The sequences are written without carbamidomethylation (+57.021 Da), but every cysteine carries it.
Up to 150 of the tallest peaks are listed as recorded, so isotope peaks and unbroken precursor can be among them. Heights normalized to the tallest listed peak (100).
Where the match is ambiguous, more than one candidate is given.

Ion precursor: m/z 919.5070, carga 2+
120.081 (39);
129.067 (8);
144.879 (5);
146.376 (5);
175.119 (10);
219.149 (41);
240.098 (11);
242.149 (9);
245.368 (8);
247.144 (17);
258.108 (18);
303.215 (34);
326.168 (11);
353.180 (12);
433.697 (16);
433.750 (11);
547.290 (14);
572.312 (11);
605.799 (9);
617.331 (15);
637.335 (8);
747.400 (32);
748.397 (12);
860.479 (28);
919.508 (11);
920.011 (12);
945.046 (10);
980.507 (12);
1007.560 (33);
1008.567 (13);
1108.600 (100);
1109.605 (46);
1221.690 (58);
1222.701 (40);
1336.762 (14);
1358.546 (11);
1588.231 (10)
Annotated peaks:
120.081 immonium F
219.149 a2
240.098 EQ-H2O internal
242.149 QL internal
247.144 b2
258.108 EQ internal
303.215 y2
547.290 y4
617.331 b5
747.400 y6
748.397 y6 13C
860.479 y7
919.508 prec^2+
920.011 prec^2+ 13C
1007.560 y8
1008.567 y8 13C
1108.600 y9
1109.605 y9 13C
1221.690 y10
1222.701 y10 13C
Proposed peptide: FVEQLITFLSLEDRK, almost certain, 99%
Modified residues: none; Error: +0.5 ppm; Share of listed intensity explained: 77%; Bond coverage: 8 of 14; Measured neutral mass: 1836.999 Da; Residues whose order the peaks leave open: F1-V2, E3-L5, S10-L11, E12-D13, R14-K15

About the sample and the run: Sample source (organism): Homo sapiens. Proteolytic enzyme: trypsin. Fragmentation | HCD.